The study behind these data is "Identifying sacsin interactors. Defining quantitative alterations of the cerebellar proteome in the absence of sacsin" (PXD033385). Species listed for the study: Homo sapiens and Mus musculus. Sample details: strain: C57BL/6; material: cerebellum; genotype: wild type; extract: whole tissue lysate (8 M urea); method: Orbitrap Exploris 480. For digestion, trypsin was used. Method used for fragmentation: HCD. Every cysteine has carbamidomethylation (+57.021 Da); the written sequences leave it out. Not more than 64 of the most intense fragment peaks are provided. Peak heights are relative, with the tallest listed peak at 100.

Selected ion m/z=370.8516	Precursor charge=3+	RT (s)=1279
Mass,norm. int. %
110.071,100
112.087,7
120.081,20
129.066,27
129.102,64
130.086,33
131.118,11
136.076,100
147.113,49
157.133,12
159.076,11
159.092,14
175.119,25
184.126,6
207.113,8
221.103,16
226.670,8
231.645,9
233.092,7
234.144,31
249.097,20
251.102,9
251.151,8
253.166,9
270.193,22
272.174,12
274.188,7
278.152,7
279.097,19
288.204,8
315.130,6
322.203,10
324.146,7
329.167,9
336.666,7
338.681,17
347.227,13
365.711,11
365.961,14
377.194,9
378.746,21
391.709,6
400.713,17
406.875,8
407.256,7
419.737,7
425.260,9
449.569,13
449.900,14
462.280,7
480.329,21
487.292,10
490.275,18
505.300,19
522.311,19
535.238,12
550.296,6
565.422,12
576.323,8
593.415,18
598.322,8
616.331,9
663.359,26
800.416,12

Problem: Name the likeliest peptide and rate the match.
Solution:
1. GAYDAQGTLSK, confident

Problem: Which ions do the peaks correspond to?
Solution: [(136.08, "immonium Y"), (129.10, "y1-H2O"), (147.11, "y1"), (130.09, "y1-NH3"), (234.14, "y2"), (129.07, "b2"), (505.30, "y5"), (347.23, "y3"), (487.29, "y5-H2O"), (616.33, "y6-NH3"), (315.13, "internal-DAQ")]

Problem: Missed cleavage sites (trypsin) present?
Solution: No site was missed.

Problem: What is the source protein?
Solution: Isoform 4 of Myelin basic protein (Mbp, P04370-4, Mus musculus), residues 167 to 177; it is shared, with other genes numbering 1.